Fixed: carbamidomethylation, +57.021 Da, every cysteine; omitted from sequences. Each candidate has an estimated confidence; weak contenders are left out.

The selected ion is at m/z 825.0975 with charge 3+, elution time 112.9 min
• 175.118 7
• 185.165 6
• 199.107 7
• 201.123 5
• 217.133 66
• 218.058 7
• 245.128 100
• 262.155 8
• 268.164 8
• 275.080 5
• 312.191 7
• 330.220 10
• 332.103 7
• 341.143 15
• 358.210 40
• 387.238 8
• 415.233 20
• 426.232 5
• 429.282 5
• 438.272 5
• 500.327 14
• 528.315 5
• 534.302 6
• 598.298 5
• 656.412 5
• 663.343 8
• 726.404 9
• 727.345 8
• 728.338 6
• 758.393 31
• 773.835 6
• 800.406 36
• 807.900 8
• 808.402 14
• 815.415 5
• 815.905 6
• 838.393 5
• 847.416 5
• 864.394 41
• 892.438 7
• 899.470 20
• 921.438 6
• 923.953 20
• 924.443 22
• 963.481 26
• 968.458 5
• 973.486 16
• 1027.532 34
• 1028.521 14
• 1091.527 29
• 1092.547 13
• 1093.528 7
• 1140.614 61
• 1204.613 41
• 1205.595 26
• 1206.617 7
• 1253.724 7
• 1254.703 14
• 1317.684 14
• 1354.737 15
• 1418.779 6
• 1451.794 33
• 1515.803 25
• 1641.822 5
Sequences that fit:
  GLPFIVGCNPTILQVHEM(+15.99)YIR (0.99)
Modified residues: oxidation on M18; Monoisotopic mass: 2472.2658 Da; Share of listed intensity explained: 58%; Order taken from the database: G1-P3, G7-C8, P10-T11, M18-Y19
What each peak is: 175.12 is y1, 268.16 is b3, 312.19 is int(PTI), 332.10 is int(GCN), 358.21 is int(LPF), 387.24 is a4, 415.23 is b4, 426.23 is int(NPTI), 528.32 is b5, 534.30 is y4-CH4SO, 598.30 is y4, 663.34 is y5-CH4SO, 726.40 is y12-CH4SO^2, 727.35 is y5, 758.39 is y12^2, 800.41 is y6-CH4SO, 815.42 is y13^2, 864.39 is y6, 899.47 is y7-CH4SO, 923.95 is y15^2, 963.48 is y7, 973.49 is y16^2, 1027.53 is y8-CH4SO, 1091.53 is y8, 1093.53 is b19^2, 1140.61 is y9-CH4SO, 1204.61 is y9, 1317.68 is y10, 1354.74 is y11-CH4SO, 1451.79 is y12-CH4SO, 1515.80 is y12

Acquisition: This sample is of Mytilus edulis origin. Recorded for this sample: material: digestive gland mitochondria; extract: phosphoprotein enrichment; treatment: normoxic control. Protein digestion was performed with trypsin. Analysis was carried out on Q Exactive.